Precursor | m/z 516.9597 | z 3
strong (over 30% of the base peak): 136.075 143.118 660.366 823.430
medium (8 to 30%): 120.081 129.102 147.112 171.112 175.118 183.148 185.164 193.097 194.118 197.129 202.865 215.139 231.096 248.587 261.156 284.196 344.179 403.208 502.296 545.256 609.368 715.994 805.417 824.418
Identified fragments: 147.11 y1+ +K, 261.16 y2+ +N, 502.30 y4+ +LQ, 660.37 y6+ +GT, 823.43 y7+ +Y, 171.11 b2+ +GL, 284.20 b3+ +L, 129.10 y1-H2O+, 805.42 y7-H2O+, 403.21 y7-H2O++, 143.12 a2+, 197.13 LT-H2O internal, 215.14 LT internal, 231.10 TE internal, 344.18 LTE internal, 136.08 Imm-Y
Candidate: GLLTELVYGTLQNK, 99%
Modifications: none; Calculated monoisotopic mass: 1547.8559 Da; Mass error: +0.9 ppm; Intensity explained: 77%; Bonds covered: 7 of 13; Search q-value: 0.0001; Protein: 16S rRNA (cytosine(967)-C(5))-methyltransferase (BATR1942_05665, A0ABM5LW38); Precursor neutral mass: 1547.857 Da

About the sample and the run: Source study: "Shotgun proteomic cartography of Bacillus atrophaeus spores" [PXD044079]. The sample material stems from Bacillus atrophaeus ATCC 9372. The sample: strain: ATCC 9372; material: spores; extract: SDS-PAGE single band, trypsin digest. Enzyme used for proteolysis: trypsin. These spectra were measured on Q Exactive HF.